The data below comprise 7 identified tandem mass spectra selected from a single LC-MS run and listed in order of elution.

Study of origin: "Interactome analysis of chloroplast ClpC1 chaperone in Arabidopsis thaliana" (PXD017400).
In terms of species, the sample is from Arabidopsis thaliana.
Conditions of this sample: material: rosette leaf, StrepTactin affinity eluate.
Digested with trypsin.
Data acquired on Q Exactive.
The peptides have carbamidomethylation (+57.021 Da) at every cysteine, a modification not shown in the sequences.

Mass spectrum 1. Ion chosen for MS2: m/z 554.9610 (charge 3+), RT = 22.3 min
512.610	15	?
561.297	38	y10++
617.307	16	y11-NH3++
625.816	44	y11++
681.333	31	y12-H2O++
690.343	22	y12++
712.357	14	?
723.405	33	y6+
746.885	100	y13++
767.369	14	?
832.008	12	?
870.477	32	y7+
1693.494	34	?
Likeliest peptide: AVLEEGGHFSGIYRK (fairly confident, 90%)

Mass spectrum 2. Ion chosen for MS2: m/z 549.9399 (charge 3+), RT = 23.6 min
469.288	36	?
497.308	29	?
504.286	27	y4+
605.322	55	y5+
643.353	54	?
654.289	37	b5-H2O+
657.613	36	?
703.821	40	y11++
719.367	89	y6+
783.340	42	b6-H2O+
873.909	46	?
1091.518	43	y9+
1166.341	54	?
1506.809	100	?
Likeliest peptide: QLWEDEKNTESLR (fairly confident, 90%)

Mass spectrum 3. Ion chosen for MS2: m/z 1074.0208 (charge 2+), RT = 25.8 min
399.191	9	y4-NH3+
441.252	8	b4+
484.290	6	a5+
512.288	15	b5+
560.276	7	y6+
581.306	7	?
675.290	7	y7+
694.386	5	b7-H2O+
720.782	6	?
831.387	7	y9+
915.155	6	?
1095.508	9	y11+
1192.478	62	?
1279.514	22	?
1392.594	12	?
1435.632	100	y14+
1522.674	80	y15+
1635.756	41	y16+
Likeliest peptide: IAQQALSPENTYGVDSGGDPK (fairly confident, 90%)

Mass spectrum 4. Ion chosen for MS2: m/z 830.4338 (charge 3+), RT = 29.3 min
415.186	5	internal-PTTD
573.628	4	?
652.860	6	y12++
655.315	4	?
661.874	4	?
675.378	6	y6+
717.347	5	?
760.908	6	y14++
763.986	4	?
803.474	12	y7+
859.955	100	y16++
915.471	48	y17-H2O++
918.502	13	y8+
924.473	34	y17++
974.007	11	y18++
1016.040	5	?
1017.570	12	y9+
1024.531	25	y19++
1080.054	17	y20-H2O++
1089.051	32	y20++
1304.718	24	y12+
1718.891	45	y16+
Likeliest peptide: AAAVETVEPTTDSSIVDKSVNSIR (fairly confident, 90%)

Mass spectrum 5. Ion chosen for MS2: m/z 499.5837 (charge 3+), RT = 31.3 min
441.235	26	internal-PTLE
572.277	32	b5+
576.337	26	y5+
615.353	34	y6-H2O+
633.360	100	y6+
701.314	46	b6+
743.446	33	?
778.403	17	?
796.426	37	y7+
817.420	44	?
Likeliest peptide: MPTLEEYGTNLTK (fairly confident, 90%)

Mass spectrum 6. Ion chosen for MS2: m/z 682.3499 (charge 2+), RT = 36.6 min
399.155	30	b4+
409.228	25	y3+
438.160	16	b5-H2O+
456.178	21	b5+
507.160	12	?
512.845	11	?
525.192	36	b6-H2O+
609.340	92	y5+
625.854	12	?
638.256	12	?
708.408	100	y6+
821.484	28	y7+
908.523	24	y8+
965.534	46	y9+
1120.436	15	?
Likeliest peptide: [Gln->pyro-Glu]-QADTGSIVSLYAR (fairly confident, 90%)

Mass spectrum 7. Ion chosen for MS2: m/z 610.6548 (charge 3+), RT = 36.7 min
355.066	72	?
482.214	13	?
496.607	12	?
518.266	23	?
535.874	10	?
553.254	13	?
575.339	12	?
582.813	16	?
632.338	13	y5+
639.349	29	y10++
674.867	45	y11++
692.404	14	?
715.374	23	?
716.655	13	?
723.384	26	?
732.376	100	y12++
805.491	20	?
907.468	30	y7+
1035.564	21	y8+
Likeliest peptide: [Gln->pyro-Glu]-QAALDALEKFQEEARK (fairly confident, 90%)